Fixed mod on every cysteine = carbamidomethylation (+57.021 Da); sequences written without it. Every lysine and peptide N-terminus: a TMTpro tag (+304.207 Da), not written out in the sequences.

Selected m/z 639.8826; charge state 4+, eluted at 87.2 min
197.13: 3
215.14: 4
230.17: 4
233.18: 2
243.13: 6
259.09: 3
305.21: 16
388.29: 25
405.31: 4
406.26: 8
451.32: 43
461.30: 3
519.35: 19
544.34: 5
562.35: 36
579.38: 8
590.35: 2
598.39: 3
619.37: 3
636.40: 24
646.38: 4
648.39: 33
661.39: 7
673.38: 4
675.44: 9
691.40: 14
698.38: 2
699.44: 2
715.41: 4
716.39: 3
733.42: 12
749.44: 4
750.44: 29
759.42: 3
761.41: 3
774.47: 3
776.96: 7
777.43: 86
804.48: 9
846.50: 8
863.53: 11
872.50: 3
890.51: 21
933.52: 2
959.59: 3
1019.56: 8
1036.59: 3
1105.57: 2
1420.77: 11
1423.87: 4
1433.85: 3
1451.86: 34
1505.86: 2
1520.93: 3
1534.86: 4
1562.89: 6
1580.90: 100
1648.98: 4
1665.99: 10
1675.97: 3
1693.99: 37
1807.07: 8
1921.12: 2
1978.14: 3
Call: TIEELEKELLNGQK
P(correct): 0.99
Modified residues: only the fixed ones
Molecular formula: C95[13C]21H197N21[15N]6O35
Error: +0.8 ppm
Matched intensity: 85%
Bond coverage: 13 of 13
Observed mass: 2555.501 Da
Fragment ions: internal IE-CO 215.14, internal IE 243.13, internal EE 259.09, tag ion 305.21, b1+ 406.26, y1+ 451.32, b2+ 519.35, y2-NH3+ 562.35, y2+ 579.38, y3-NH3+ 619.37, y3+ 636.40, b3+ 648.39, internal EKE-H2O 673.38, internal LEK 675.44, internal EKE 691.40, y4-NH3+ 733.42, a4+ 749.44, y4+ 750.44, b4-H2O+ 759.42, b4+ 777.43, internal ELEK 804.48, y5-NH3+ 846.50, y5+ 863.53, b5-H2O+ 872.50, b5+ 890.51, y6-NH3+ 959.59, b6+ 1019.56, a7+ 1423.87, b7-H2O+ 1433.85, b7+ 1451.86, y8-NH3+ 1520.93, b8-H2O+ 1562.89, b8+ 1580.90, y9-H2O+ 1648.98, a9+ 1665.99, b9-H2O+ 1675.97, b9+ 1693.99, b10+ 1807.07, b11+ 1921.12, b12+ 1978.14

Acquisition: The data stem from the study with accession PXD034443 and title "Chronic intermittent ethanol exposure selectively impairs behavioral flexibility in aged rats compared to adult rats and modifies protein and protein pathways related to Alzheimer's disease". Biological source: Rattus norvegicus. Sample details: material: hippocampus; time: aged (70 weeks old at start); tmt mix: ethanol gavage and water gavage rats; fraction: 1. The enzyme used for digestion was trypsin. The experiment used Q Exactive HF as its mass spectrometer.